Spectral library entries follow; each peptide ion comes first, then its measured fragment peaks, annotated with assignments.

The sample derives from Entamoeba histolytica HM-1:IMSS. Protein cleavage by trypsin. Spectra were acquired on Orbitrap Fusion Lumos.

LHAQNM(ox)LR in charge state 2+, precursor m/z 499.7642
110.071	692	imm(H)
129.102	796	?
130.092	207	?
136.062	286	?
158.493	196	?
166.061	398	?
175.119	507	y1
223.155	317	a2
234.123	435	?
234.137	209	?
240.423	232	?
246.261	179	?
251.150	762	b2
290.712	198	?
337.124	262	?
411.223	799	y7-CH4SO^2
417.913	267	?
443.222	348	y7^2
458.283	213	?
677.340	267	y5
684.376	999	y6-CH4SO
748.375	756	y6
955.370	242	?
Confidence in the match: near certain

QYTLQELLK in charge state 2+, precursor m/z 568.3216
120.081	356	?
129.102	615	y1-H2O
130.086	507	y1-NH3
136.076	542	imm(Y)
147.113	877	y1
169.134	136	?
187.144	910	int TL-CO
215.139	356	int TL
233.132	165	?
242.150	117	int LQ
244.213	280	?
246.124	403	?
247.108	898	?
258.108	272	int QE
260.197	452	y2
264.134	547	a2
274.119	197	b2-H2O
275.103	134	b2-NH3
300.203	184	?
371.192	302	int LQE
373.281	260	y3
376.149	296	b3-NH3
443.229	295	?
472.241	145	int TLQE
484.276	132	int LQEL
502.324	418	y4
559.316	968	prec-H2O^2
565.345	150	?
612.370	152	y5-H2O
613.356	380	y5-NH3
616.310	160	b5-H2O
630.382	843	y5
743.465	582	y6
745.350	649	b6-H2O
807.385	114	?
844.513	999	y7
858.434	431	b7-H2O
920.471	155	?
971.518	121	b8-H2O
1007.575	168	y8
Confidence in the match: near certain

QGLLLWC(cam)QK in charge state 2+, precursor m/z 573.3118
120.081	153	?
129.102	230	y1-H2O
130.086	127	y1-NH3
133.043	95	imm(C(cam))
136.076	150	?
147.113	182	y1
157.134	82	?
158.092	102	a2
159.091	180	imm(W)
168.077	268	b2-H2O
169.061	83	b2-NH3
185.129	95	?
186.087	326	b2
199.180	165	?
244.213	191	?
254.150	78	?
257.161	153	y2-H2O
258.145	278	y2-NH3
275.171	261	y2
281.161	189	b3-H2O
282.145	220	b3-NH3
289.096	161	int C(cam)Q
299.171	415	b3
300.203	102	?
347.118	109	int WC(cam)
367.234	277	?
394.245	190	b4-H2O
395.227	199	b4-NH3
435.202	736	y3
460.202	81	int LWC(cam)
507.329	204	b5-H2O
564.305	459	prec-H2O^2
604.253	118	y4-NH3
621.281	999	y4
693.408	78	b6-H2O
717.336	78	y5-NH3
734.364	812	y5
847.448	425	y6
960.531	122	y7
1017.553	126	y8
Confidence in the match: near certain

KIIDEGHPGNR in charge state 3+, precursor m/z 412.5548
129.102	999	?
136.076	113	?
138.811	98	?
147.113	168	?
173.129	350	?
175.119	307	y1
190.053	116	?
197.129	174	?
197.165	101	?
240.788	104	?
244.214	484	?
272.172	375	?
300.204	229	?
301.141	415	?
301.162	192	?
318.681	626	?
346.184	138	y3
349.360	103	?
354.810	98	?
366.170	114	?
371.240	208	?
381.207	738	?
441.196	183	y8^2
443.237	797	y4
471.203	108	?
497.739	169	y9^2
499.298	489	?
508.287	146	?
517.280	148	?
524.244	133	?
526.018	110	?
530.294	115	?
552.238	158	?
553.802	103	?
554.783	119	?
636.357	574	?
637.315	162	y6
710.334	153	?
881.385	205	y8
1249.871	116	?
Confidence in the match: near certain